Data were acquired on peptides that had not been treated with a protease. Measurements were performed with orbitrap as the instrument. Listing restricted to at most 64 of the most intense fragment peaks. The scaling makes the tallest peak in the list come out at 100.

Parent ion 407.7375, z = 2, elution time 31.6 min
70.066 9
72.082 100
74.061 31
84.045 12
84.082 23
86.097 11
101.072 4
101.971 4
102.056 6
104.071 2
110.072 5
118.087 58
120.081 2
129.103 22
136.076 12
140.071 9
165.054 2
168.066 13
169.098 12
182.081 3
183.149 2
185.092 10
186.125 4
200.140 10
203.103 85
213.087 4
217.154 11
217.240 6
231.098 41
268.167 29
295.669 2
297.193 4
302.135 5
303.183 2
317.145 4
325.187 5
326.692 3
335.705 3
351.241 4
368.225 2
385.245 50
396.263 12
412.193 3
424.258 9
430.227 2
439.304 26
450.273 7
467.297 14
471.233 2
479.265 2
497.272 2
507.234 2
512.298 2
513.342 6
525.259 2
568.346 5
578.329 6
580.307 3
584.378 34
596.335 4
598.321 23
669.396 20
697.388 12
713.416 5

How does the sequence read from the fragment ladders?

Neutral mass 813.460 Da (precursor m/z 407.7375, 2+).

y ladder as read from the C-terminus, with water plus a proton (19.018) as the base:
y1 118.087: +99.069 = V
y2 217.154: +99.067 = V
y4 385.245: +168.091 = possibly A + P (order not shown)
y5 513.342: +128.097 = K
y6 584.378: +71.036 = A
y7 713.416: +129.038 = E
Gap from the last y ion to MH+: 101.05 = T

Stepping through the b ions from the N-terminus, beginning from a proton (1.007):
b2 231.098: +230.091 = possibly E + T, or M + V (order not shown)
b3 302.135: +71.037 = A
b4 430.227: +128.092 = K
b6 598.321: +168.094 = possibly A + P (order not shown)
b7 697.388: +99.067 = V
Step from the final b ion to the whole peptide (MH+ - H2O): 99.07 = V

So far the sequence reads TEAK{168.094}VV, with masses in place of the unread parts.

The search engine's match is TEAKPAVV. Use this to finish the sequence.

PA accounts for the 168.094 gap (calc. 168.090).
Whole peptide: calculated 813.460 Da, measured 813.460.

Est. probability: 99%
Fragment assignments:
m/z 70.066: imm(P)
m/z 72.082: imm(V)
m/z 74.061: a1
m/z 84.045: imm(E-H2O)
m/z 84.082: imm(K-NH3)
m/z 102.056: imm(E)
m/z 118.087: y1
m/z 169.098: int. PA
m/z 200.140: int. AK
m/z 203.103: a2
m/z 213.087: b2-H2O
m/z 217.154: y2
m/z 231.098: b2
m/z 268.167: int. PAV
m/z 297.193: int. AKP
m/z 302.135: b3
m/z 385.245: y4
m/z 396.263: int. KPAV
m/z 430.227: b4
m/z 513.342: y5
m/z 580.307: b6-H2O
m/z 584.378: y6
m/z 598.321: b6
m/z 669.396: a7
m/z 697.388: b7
m/z 713.416: y7